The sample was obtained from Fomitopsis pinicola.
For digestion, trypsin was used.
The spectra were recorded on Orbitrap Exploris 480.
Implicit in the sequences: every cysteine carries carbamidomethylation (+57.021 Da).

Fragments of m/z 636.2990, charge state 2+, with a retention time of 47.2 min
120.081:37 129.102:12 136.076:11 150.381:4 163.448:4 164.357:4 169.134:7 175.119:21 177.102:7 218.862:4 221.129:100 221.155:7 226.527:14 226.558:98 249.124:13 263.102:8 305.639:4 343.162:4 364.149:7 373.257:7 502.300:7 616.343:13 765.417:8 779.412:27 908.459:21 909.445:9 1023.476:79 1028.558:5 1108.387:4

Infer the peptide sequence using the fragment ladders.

Precursor m/z = 636.2990, charge = 2+, neutral mass = 1270.583 Da.

y ladder, starting at 19.018 for water plus a proton, read from the C-terminus:
y1 175.119: +156.101 = R
y3 373.257: +198.138 = possibly V + V
y4 502.300: +129.043 = E
y5 616.343: +114.043 = N
y6 779.412: +163.069 = Y
y7 908.459: +129.047 = E
y8 1023.476: +115.017 = D
What remains between the final y ion and the whole peptide (MH+)? 248.11 = a gap that may be F + T (this step gives no order)

For the b series, read from the N-terminus and start from a proton (1.007):
b2 249.124: +248.117 = a gap that may be F + T (this step gives no order)
b3 364.149: +115.025 = D

From these steps alone: {248.117}DEYNE{198.138}R.

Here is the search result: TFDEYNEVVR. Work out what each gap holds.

248.117 Da is TF, whose residues add up to 248.116.
198.138 Da is VV, whose residues add up to 198.137.
The peptide's calculated mass is 1270.583 Da.

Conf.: 99%
Explained peaks: y1 175.119 | y3 373.257 | y4 502.300 | y5 616.343 | y6 779.412 | y7 908.459 | y8 1023.476 | b2 249.124 | b3 364.149 | a2 221.129 | FD internal 263.102 | NEV internal 343.162 | immonium F 120.081 | immonium Y 136.076